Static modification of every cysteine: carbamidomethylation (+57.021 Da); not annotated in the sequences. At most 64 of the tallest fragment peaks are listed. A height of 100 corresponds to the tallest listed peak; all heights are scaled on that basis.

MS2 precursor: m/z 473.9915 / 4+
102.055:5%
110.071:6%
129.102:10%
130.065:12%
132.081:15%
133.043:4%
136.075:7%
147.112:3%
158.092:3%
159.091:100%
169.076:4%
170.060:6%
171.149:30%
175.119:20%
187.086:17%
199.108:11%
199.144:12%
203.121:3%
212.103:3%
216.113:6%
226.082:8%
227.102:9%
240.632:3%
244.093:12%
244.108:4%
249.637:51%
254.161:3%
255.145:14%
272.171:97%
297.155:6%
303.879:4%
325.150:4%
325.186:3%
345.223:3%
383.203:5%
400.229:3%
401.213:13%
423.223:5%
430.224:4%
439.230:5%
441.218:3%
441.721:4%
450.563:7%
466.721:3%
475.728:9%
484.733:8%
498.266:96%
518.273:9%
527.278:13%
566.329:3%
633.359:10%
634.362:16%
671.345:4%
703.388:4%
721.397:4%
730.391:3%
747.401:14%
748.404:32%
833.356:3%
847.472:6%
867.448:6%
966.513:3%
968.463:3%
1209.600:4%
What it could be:
- ENVKLHCSIAGWPEPR (99%)
Molecular formula: C83H129N25O24S
Mass error: +0.3 ppm
Matched intensity: 64%
Bond coverage: 9 of 15
Protein: Myomesin-1 (MYOM1, P52179)
Protein positions: 292-307
Organism: Homo sapiens
Measured neutral mass: 1891.937 Da
Fragment assignments: y1 +R at 175.119, y2 +P at 272.171, y3 +E at 401.213, y4 +P at 498.266, y4(2+) at 249.637, b2 +EN at 244.093, b6 at 721.397, b7(2+) +C at 441.218, b8 +S at 968.463, b8(2+) at 484.733, b11 +IAG at 1209.600, y1-NH3 at 158.092, y2-H2O at 254.161, y2-NH3 at 255.145, y3-H2O at 383.203, y4-H2O(2+) at 240.632, b2-H2O at 226.082, b3-H2O at 325.150, b5-H2O at 566.329, b6-H2O at 703.388, b8-H2O(2+) at 475.728, a1 at 102.055, PE-CO internal at 199.108, GW-CO internal at 216.113, PE internal at 227.102, GW internal at 244.108, imm. H at 110.071, imm. C(cam) at 133.043, imm. W at 159.091, b7(2+) M+1 at 441.721

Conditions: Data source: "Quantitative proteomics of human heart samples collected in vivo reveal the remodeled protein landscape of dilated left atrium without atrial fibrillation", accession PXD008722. The material is from Homo sapiens. The proteins underwent trypsin digestion. Which instrument and fragmentation? Q Exactive and HCD.